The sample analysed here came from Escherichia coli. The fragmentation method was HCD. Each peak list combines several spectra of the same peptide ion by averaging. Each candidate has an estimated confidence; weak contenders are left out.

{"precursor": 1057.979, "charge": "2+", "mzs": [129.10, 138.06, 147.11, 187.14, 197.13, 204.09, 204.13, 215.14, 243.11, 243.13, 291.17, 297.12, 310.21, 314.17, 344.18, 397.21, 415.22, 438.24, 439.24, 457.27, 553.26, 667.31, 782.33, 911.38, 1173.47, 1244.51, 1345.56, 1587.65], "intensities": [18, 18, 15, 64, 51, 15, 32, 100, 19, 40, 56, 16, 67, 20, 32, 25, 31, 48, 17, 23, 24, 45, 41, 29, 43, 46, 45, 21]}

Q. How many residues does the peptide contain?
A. Residue count: 19.

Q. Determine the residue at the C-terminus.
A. That is lysine (K).

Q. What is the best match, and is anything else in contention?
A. ITIEANQTADFEDNDFSGK
Certainty: high

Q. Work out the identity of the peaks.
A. 147.11 [y1], 204.13 [y2], 291.17 [y3], 438.24 [y4], 553.26 [y5], 667.31 [y6], 782.33 [y7], 911.38 [y8], 1173.47 [y10], 1244.51 [y11], 1345.56 [y12], 1587.65 [y14], 215.14 [b2], 457.27 [b4], 129.10 [y1-H2O], 197.13 [b2-H2O], 310.21 [b3-H2O], 187.14 [a2], 243.11 [NQ internal], 243.13 [IE internal], 314.17 [IEA internal], 344.18 [TIE internal], 415.22 [TIEA internal], 439.24 [y4 iso1]

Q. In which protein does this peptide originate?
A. Uncharacterized protein YfdQ (yfdQ, P76513), residues 168 to 186.

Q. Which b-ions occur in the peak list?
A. b2 and b4.

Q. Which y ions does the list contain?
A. y1, y2, y3, y4, y5, y6, y7, y8, y10, y11, y12 and y14.

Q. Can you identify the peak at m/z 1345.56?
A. The identity of the m/z 1345.56 peak is y12: the last 12 residues (TADFEDNDFSGK), charge 1+.